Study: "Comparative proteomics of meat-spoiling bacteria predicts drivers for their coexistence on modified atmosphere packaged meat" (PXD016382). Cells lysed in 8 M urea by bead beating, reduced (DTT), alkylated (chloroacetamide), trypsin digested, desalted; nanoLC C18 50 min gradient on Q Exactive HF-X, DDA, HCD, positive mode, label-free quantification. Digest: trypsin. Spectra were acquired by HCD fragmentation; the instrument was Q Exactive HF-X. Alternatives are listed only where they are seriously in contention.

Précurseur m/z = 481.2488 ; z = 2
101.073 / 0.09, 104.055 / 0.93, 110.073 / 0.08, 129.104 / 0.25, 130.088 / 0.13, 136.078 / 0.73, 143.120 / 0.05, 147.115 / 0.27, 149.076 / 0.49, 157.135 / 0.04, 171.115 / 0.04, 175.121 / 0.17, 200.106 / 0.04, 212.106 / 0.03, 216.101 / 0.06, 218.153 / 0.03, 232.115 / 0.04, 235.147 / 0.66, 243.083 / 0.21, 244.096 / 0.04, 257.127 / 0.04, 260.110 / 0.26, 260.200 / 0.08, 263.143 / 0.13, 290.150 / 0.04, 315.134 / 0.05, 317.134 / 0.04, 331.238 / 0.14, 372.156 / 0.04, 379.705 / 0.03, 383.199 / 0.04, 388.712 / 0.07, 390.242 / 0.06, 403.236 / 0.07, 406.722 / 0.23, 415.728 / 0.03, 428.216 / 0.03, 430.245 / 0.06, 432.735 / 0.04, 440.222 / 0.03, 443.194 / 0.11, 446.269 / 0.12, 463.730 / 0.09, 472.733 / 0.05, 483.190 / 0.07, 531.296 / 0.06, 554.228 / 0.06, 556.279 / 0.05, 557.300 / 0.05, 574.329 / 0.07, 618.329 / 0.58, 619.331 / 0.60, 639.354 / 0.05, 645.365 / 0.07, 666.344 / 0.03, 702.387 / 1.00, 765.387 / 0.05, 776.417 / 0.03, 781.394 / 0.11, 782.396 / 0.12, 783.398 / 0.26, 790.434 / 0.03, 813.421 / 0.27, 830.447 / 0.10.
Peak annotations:
| m/z | ion |
|---|---|
| 147.115 | y1 |
| 260.200 | y2 |
| 331.238 | y3 |
| 446.269 | y4 |
| 574.329 | y5 |
| 645.365 | y6 |
| 702.387 | y7 |
| 830.447 | y8 |
| 415.728 | y8^2+ |
| 260.110 | b2 |
| 317.134 | b3 |
| 129.104 | y1-H2O |
| 130.088 | y1-NH3 |
| 557.300 | y5-NH3 |
| 813.421 | y8-NH3 |
| 406.722 | y8-H2O^2+ |
| 243.083 | b2-NH3 |
| 232.115 | a2 |
| 472.733 | prec-NH3^2+ |
| 200.106 | internal AQ |
| 216.101 | internal QD-CO |
| 244.096 | internal QD |
| 257.127 | internal QGA |
| 315.134 | internal AQD |
| 372.156 | internal GAQD |
| 101.073 | imm(Q) |
| 104.055 | imm(M) |
Top candidate: MQGAQDALK (prob. 99%)
Monoisotopic mass: 960.4699 Da
Precursor mass error: +13.7 ppm
Share of listed intensity explained: 47%
Bonds covered: 8 of 8
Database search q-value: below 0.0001
Measured neutral mass: 960.483 Da